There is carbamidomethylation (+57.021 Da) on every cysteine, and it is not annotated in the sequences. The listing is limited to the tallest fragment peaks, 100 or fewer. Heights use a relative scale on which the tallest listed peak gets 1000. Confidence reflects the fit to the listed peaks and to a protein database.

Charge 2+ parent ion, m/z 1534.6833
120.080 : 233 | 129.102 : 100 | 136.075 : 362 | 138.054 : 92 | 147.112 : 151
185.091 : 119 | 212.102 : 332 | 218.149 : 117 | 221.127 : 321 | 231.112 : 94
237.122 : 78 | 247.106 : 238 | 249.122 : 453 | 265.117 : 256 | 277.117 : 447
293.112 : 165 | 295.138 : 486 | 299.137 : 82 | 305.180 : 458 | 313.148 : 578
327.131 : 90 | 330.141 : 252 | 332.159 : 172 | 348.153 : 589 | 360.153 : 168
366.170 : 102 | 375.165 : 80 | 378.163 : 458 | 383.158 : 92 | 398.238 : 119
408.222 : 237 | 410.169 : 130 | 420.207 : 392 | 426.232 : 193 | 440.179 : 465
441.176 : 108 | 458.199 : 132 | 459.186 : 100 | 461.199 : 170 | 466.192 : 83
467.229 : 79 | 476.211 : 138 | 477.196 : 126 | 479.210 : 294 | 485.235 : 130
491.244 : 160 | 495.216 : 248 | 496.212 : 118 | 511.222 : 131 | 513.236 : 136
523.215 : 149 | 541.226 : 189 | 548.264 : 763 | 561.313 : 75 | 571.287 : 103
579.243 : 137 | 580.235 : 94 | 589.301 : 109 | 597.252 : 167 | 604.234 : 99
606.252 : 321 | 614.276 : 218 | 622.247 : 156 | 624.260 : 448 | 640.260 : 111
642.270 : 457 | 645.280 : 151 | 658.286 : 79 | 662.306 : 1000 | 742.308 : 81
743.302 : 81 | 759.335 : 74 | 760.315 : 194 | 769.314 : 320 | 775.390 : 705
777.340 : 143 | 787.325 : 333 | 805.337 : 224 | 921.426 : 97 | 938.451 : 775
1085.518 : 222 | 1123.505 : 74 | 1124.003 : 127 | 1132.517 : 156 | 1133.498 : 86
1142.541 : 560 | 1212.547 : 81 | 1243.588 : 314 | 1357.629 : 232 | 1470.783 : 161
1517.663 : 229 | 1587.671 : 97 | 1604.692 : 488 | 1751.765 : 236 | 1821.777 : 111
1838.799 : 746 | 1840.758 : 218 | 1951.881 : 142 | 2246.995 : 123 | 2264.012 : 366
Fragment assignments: 147.11 y(1) +K, 218.15 y(2) +A, 305.18 y(3) +S, 420.21 y(4) +D, 491.24 y(5) +A, 548.26 y(6) +G, 662.31 y(7) +N, 775.39 y(8) +L, 938.45 y(9) +Y, 1085.52 y(10) +F, 1142.54 y(11) +G, 1243.59 y(12) +T, 1357.63 y(13) +N, 1517.66 y(14) +C, 759.34 y(14)^2+, 1604.69 y(15) +S, 1751.77 y(16) +F, 1838.80 y(17) +S, 1951.88 y(18) +I, 2264.01 y(21) +PNT, 1132.52 y(21)^2+, 265.12 b(2) +YT, 513.24 b(4) +TF, 642.27 b(5) +E, 805.34 b(6) +Y, 129.10 y(1)-H2O, 645.28 y(7)-NH3, 921.43 y(9)-NH3, 1587.67 y(15)-NH3, 1821.78 y(17)-NH3, 2247.00 y(21)-NH3, 1123.51 y(21)-H2O^2+, 1124.00 y(21)-NH3^2+, 247.11 b(2)-H2O, 348.15 b(3)-H2O, 495.22 b(4)-H2O, 624.26 b(5)-H2O, 787.33 b(6)-H2O, 1212.55 b(10)-H2O, 237.12 a(2), 485.24 a(4), 614.28 a(5), 777.34 a(6), 212.10 PN internal, 221.13 TF-CO internal, 231.11 TF-H2O internal, 249.12 TF internal, 277.12 FE internal, 293.11 EY internal, 295.14 PNT-H2O internal, 313.15 PNT internal, 360.15 TFE-H2O internal, 375.17 YPN internal, 378.16 TFE internal, 426.23 PNTI internal, 440.18 FEY internal, 476.21 YPNT internal, 479.21 TTFE internal, 541.23 TFEY internal, 120.08 imm(F), 136.08 imm(Y)
Assignment: YTTFEYPNTISFSCNTGFYLNGADSAK, probability 99%
Modified residues: only the fixed ones
Precursor mass error: -0.8 ppm
Bond coverage: 22 of 26
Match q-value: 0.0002
Protein: Beta-2-glycoprotein 1 (APOH, P02749)
Protein positions: 97-123
Protein's organism: Homo sapiens
Order not fixed by the main ion series: Y1-T2, T3-F4, P7-T9

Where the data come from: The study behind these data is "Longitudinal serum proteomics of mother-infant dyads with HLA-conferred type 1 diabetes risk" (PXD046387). The biological material was derived from Homo sapiens. For digestion, trypsin was used. MS instrument: Q Exactive HF | fragmentation: HCD.